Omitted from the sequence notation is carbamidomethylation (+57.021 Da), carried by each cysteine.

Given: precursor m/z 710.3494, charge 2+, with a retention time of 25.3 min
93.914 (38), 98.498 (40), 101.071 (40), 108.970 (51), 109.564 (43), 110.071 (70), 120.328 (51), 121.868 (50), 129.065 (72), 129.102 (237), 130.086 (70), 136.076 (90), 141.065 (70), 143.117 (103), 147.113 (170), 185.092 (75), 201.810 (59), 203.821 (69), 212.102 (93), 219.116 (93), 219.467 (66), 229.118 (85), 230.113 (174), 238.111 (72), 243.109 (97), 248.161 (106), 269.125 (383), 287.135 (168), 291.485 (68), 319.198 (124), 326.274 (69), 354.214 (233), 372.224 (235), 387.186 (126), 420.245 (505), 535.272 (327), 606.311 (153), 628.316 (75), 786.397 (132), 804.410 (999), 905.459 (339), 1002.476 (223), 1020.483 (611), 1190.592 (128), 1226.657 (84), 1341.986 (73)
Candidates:
  GATGIDTPTTDAATK, 0.99
Elemental formula: C58H98N16O25 | Monoisotopic mass: 1418.6889 Da | Precursor mass error: -3.3 ppm | Explained intensity: 64% | Cleavages seen: 10 of 14 | Order taken from the database: G1-A2, P8-T9, T10-A12
Peak annotations: a2 101.071; b2 129.065; y1-18 129.102; y1-17 130.086; y1 147.113; b3-18 212.102; internal ID 229.118; b3 230.113; y2 248.161; b4-18 269.125; b4 287.135; y3 319.198; y4-18 372.224; internal TGID 387.186; y6 606.311; y8-18 786.397; y8 804.410; y9 905.459; y10-18 1002.476; y10 1020.483; y12 1190.592

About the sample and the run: Organism: Prevotella intermedia ATCC 25611 = DSM 20706. Proteolysis was carried out with trypsin. The mass spectrometer used for acquisition was Orbitrap Fusion Lumos.